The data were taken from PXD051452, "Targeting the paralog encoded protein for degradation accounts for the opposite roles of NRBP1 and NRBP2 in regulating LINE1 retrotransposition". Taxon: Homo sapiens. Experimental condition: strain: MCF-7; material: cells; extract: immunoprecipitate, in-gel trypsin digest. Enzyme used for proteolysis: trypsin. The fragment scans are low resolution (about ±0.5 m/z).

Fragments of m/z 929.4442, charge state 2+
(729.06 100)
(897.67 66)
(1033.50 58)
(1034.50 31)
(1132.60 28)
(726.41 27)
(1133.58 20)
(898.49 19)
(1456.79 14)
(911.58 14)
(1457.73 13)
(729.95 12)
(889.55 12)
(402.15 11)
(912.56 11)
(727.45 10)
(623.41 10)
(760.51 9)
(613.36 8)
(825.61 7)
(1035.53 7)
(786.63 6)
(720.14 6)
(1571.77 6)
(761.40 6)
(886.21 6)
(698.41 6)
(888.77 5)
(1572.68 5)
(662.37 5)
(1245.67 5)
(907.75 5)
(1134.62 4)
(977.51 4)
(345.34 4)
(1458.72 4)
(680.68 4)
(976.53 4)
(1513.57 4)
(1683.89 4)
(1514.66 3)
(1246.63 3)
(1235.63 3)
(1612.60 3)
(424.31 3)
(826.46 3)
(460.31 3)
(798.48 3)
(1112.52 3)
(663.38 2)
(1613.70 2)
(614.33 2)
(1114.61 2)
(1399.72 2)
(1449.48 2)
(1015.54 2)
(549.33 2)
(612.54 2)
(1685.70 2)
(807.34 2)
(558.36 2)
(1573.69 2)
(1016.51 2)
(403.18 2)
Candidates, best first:
1. [+26.0157]-IM[+15.9949]DPNIVGSEHYDVAR (90%)
Mods: an acetaldehyde adduct on the N-terminus and oxidation on M2
Explained intensity: 66%
Backbone bonds with an ion: 12 of 15
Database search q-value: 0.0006
Neutral mass: 1856.874 Da
What each peak is:
- 345.34: y3
- 402.15: b3
- 403.18: b3 isotope
- 460.31: y4
- 613.36: b5
- 614.33: b5 isotope
- 623.41: y5
- 698.41: a6
- 726.41: b6
- 727.45: b6 isotope
- 729.06: y13^2
- 760.51: y6
- 761.40: y6 isotope
- 786.63: y14^2
- 825.61: b7
- 826.46: b7 isotope
- 889.55: y7
- 976.53: y8
- 1015.54: y9-H2O
- 1033.50: y9
- 1034.50: y9 isotope
- 1114.61: y10-H2O
- 1132.60: y10
- 1133.58: y10 isotope
- 1235.63: b11
- 1245.67: y11
- 1246.63: y11 isotope
- 1456.79: y13
- 1457.73: y13 isotope
- 1571.77: y14
- 1572.68: y14 isotope
- 1683.89: b15